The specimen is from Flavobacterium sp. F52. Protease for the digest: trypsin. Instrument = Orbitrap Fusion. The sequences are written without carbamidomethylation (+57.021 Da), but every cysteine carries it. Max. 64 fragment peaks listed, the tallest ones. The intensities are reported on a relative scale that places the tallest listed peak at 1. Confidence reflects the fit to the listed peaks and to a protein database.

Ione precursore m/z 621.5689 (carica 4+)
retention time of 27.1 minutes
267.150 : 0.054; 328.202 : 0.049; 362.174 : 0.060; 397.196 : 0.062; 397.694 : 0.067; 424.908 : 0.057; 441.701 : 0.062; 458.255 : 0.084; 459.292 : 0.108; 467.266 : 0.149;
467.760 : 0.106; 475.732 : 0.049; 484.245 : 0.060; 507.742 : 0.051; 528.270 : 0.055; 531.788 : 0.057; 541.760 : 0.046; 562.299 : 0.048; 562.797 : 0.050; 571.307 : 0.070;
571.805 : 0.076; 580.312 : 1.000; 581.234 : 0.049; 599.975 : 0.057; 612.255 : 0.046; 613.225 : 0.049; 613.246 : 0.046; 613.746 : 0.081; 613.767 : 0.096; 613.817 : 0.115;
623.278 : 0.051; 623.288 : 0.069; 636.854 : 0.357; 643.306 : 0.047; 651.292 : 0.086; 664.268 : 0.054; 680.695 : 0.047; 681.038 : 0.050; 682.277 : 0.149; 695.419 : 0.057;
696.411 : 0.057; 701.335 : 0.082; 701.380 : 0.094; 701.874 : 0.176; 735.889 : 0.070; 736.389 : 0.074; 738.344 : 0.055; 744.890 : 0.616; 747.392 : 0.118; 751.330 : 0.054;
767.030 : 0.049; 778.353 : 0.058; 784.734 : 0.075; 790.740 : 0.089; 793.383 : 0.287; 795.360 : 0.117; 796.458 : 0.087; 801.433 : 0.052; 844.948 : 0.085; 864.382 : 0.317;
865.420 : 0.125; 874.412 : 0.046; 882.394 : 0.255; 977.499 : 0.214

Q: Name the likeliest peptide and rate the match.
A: GGEEAHTLSISELPEHTHVLQAK [high]

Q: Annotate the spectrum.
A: y11(3+) 424.908, b9(2+) 441.701, y8-H2O(2+) 458.255, y4 459.292, y8(2+) 467.266, y9(2+) 531.788, b11(2+) 541.760, y10-H2O(2+) 571.307, y10-NH3(2+) 571.805, y10(2+) 580.312, b6 581.234, y11(2+) 636.854, b7-H2O 664.268, y18(3+) 680.695, b7 682.277, y6 695.419, int(PEHTHV) 701.335, y12(2+) 701.380, y13-H2O(2+) 735.889, y13-NH3(2+) 736.389, y13(2+) 744.890, y20(3+) 747.392, b8 795.360, y7 796.458, y14(2+) 801.433, y15(2+) 844.948, b9-H2O 864.382, b9 882.394

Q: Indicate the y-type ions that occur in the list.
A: y4, y6, y7, y8, y9, y10, y11, y12, y13, y14, y15, y18 and y20.